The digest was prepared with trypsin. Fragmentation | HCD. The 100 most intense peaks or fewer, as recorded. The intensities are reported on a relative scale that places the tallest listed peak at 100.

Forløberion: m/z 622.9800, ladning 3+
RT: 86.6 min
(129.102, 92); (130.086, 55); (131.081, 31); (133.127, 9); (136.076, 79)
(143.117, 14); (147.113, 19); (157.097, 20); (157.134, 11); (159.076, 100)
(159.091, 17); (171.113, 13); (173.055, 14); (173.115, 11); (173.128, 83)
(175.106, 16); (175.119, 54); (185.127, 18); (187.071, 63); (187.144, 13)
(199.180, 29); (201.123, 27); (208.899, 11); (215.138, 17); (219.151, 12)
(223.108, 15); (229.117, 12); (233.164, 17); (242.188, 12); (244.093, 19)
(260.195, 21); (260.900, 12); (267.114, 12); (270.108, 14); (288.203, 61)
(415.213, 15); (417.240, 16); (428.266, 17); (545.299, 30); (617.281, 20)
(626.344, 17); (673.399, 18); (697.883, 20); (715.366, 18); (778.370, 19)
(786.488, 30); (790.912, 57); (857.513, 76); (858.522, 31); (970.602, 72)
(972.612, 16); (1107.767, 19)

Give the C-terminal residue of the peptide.
R = arginine.

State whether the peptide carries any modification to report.
Nope.

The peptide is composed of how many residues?
Its length is 16 residues.

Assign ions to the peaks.
175.119 = y1 | 288.203 = y2 | 417.240 = y3 | 545.299 = y4 | 673.399 = y5 | 786.488 = y6 | 857.513 = y7 | 970.602 = y8 | 159.076 = b2 | 270.108 = b3-H2O | 131.081 = a2 | 244.093 = internal-GEG | 136.076 = imm(Y) | 858.522 = y7 13C

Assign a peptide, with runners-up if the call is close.
TGEGEEYMLALKQELR [firm, 99%]

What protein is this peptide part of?
DNA-directed RNA polymerase III subunit RPC7 (POLR3G, O15318), residues 50 to 65.

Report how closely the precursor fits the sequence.
Against the calculated m/z of 622.9804, the error is -0.6 ppm.

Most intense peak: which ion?
Ion b2 is the peak at m/z 159.076: the first 2 residues (TG), charge 1+.

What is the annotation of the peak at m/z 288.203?
The peak at m/z 288.203 is the ion y2, which here means the last 2 residues (LR), charge 1+.